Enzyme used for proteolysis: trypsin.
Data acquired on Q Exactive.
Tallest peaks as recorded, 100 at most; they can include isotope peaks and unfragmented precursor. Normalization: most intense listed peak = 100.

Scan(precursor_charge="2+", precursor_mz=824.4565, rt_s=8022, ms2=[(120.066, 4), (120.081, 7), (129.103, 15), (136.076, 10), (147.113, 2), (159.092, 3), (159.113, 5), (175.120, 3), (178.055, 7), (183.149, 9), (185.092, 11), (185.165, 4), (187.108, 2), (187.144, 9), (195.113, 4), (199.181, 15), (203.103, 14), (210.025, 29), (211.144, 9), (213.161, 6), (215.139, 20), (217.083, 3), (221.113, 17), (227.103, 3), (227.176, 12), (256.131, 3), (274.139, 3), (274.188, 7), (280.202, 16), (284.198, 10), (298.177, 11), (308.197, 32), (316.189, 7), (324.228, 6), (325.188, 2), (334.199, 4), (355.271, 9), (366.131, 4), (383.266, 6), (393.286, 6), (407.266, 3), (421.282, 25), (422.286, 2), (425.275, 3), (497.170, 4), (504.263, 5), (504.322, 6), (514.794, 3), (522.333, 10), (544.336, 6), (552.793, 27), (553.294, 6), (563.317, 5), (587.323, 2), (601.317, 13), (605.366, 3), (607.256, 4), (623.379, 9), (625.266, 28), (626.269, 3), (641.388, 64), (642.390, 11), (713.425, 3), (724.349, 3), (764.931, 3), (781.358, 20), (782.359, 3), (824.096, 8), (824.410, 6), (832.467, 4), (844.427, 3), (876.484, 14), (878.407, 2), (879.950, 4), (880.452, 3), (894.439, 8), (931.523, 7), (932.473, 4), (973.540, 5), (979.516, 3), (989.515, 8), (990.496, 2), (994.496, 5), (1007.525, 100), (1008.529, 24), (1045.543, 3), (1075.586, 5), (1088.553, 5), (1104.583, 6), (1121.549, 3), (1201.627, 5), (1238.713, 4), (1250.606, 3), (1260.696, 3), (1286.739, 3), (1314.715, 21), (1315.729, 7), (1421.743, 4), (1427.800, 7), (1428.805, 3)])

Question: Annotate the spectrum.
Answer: 120.07: y1 +T | 221.11: y2 +T | 334.20: y3 +L | 544.34: y5 +PI | 641.39: y6 +P | 1421.74: y13 | 227.18: b2 +IL | 284.20: b3 +G | 383.27: b4 +V | 713.43: b7 +KSD | 876.48: b8 +Y | 1007.53: b9 +M | 504.26: b9++ | 1104.58: b10 +P | 552.79: b10++ | 1201.63: b11 +P | 601.32: b11++ | 1314.72: b12 +I | 1427.80: b13 +L | 764.93: b14++ +T | 203.10: y2-H2O | 316.19: y3-H2O | 623.38: y6-H2O | 989.52: b9-H2O | 990.50: b9-NH3 | 199.18: a2 | 355.27: a4 | 183.15: int PI-CO | 187.14: int LT-CO | 195.11: int PP | 211.14: int PI | 215.14: int LT | 308.20: int PPI | 324.23: int PIL | 366.13: int SDY | 421.28: int PPIL | 425.28: int PILT | 497.17: int SDYM | 522.33: int PPILT | 136.08: imm. Y | 422.29: int PPIL iso1 | 553.29: b10++ iso1 | 642.39: y6 iso1 | 1008.53: b9 iso1 | 1315.73: b12 iso1 | 1428.81: b13 iso1

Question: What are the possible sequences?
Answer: ILGVKSDYMPPILTT
Probability: 99%

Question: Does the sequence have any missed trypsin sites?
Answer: 1 found, after K5.